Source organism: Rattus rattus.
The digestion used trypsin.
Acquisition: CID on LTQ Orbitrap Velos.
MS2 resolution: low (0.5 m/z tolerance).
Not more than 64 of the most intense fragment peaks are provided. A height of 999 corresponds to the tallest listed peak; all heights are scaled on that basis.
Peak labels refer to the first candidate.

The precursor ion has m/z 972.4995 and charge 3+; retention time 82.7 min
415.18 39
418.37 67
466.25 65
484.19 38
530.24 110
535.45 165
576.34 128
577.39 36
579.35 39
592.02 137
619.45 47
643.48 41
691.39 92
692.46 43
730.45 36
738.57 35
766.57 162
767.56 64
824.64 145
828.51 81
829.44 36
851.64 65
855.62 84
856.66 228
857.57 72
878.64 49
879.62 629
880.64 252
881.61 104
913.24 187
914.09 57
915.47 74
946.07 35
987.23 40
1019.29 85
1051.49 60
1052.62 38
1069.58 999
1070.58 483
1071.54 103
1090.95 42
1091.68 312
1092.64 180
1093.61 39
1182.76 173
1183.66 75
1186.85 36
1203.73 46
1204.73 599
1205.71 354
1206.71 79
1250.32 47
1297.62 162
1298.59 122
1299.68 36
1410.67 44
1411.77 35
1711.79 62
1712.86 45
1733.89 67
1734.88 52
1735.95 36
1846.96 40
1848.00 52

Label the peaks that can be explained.
576.34	y5
691.39	y6
828.51	y7
915.47	y8
1069.58	y10
535.45	y10^2
1182.76	y11
592.02	y11^2
1297.62	y12
1410.67	y13
1711.79	y16
856.66	y16^2
913.24	y17^2
1019.29	y19^2
418.37	b1
619.45	b3
766.57	b4
879.62	b5
1091.68	b7
1204.73	b8
1733.89	b13
1846.96	b14
1051.49	y10-H2O
738.57	a4
851.64	a5
577.39	y5 isotope
692.46	y6 isotope
767.56	b4 isotope
829.44	y7 isotope
880.64	b5 isotope
1070.58	y10 isotope
1092.64	b7 isotope
1183.66	y11 isotope
1205.71	b8 isotope
1298.59	y12 isotope
1411.77	y13 isotope
1712.86	y16 isotope
1734.88	b13 isotope
1848.00	b14 isotope

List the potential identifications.
#1 (+304.21)-LSNFLPDLPGM(+15.99)IDLPGSHDNSSLR (confidence 0.98)

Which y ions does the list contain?
y5, y6, y7, y8, y10, y11, y12, y13, y16, y17 and y19.

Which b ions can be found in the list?
b1, b3, b4, b5, b7, b8, b13 and b14.

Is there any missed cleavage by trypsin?
Count: 0.

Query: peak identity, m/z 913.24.
Peak at m/z 913.24, assigned y17^2: the last 17 residues (LPGMIDLPGSHDNSSLR), charge 2+.